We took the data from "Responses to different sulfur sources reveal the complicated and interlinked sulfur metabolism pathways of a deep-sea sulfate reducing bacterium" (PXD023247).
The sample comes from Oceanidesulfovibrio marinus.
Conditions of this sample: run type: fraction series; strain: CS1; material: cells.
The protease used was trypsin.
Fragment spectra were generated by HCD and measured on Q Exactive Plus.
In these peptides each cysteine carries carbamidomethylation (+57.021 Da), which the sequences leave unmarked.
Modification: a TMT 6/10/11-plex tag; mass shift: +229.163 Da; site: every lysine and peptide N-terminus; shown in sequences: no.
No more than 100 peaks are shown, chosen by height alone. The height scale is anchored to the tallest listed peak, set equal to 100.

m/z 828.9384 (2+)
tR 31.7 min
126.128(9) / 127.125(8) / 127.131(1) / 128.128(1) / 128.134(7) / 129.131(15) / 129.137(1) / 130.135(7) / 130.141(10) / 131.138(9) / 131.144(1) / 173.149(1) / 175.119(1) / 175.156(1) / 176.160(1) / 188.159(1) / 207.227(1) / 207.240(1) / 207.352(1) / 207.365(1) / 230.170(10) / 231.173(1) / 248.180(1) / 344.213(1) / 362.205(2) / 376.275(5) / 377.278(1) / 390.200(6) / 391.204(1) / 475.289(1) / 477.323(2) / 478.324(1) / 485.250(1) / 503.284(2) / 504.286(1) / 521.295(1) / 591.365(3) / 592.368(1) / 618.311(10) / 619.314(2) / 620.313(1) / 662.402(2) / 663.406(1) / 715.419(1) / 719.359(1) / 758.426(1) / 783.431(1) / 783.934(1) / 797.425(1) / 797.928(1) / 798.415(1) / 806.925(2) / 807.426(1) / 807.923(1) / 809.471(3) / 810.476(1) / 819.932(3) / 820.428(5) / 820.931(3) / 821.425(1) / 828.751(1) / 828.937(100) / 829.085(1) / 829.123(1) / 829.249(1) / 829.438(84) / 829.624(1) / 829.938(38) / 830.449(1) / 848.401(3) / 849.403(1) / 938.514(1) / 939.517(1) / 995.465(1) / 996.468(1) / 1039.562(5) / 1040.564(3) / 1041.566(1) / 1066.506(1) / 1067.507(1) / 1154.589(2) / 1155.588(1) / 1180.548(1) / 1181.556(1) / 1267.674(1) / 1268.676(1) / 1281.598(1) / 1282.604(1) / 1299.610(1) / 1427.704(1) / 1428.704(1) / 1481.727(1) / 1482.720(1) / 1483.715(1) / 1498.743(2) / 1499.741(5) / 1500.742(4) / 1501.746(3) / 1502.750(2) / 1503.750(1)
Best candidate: CLDTEFANTK (confidence 0.99)
PTMs: only the fixed ones
Calculated mass: 1655.8595 Da
Precursor mass error: +1.7 ppm
Share of listed intensity explained: 61%
Bonds covered: 9 of 9
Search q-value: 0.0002
From protein: Universal stress protein (DQK91_03700, A0A6P1ZKZ7)
Taxon: Oceanidesulfovibrio marinus
Matched peaks: 376.28 -> y1 +K | 477.32 -> y2 +T | 591.37 -> y3 +N | 662.40 -> y4 +A | 809.47 -> y5 +F | 938.51 -> y6 +E | 1039.56 -> y7 +T | 1154.59 -> y8 +D | 1267.67 -> y9 +L | 390.20 -> b1 +C | 503.28 -> b2 +L | 618.31 -> b3 +D | 719.36 -> b4 +T | 848.40 -> b5 +E | 995.47 -> b6 +F | 1066.51 -> b7 +A | 1180.55 -> b8 +N | 1281.60 -> b9 +T | 362.21 -> a1 | 475.29 -> a2 | 819.93 -> precursor-H2O²⁺ | 820.43 -> precursor-NH3²⁺ | 828.94 -> precursor²⁺ | 230.17 -> tag ion | 126.13 -> reporter | 127.13 -> reporter | 127.13 -> reporter | 128.13 -> reporter | 128.13 -> reporter | 129.13 -> reporter | 129.14 -> reporter | 130.14 -> reporter | 130.14 -> reporter | 131.14 -> reporter | 131.14 -> reporter | 231.17 -> tag ion M+1 | 377.28 -> y1 M+1 | 391.20 -> b1 M+1 | 478.32 -> y2 M+1 | 504.29 -> b2 M+1 | 592.37 -> y3 M+1 | 619.31 -> b3 M+1 | 620.31 -> b3 M+2 | 663.41 -> y4 M+1 | 810.48 -> y5 M+1 | 820.93 -> precursor-NH3²⁺ M+1 | 849.40 -> b5 M+1 | 939.52 -> y6 M+1 | 996.47 -> b6 M+1 | 1040.56 -> y7 M+1 | 1041.57 -> y7 M+2 | 1067.51 -> b7 M+1 | 1155.59 -> y8 M+1 | 1181.56 -> b8 M+1 | 1268.68 -> y9 M+1 | 1282.60 -> b9 M+1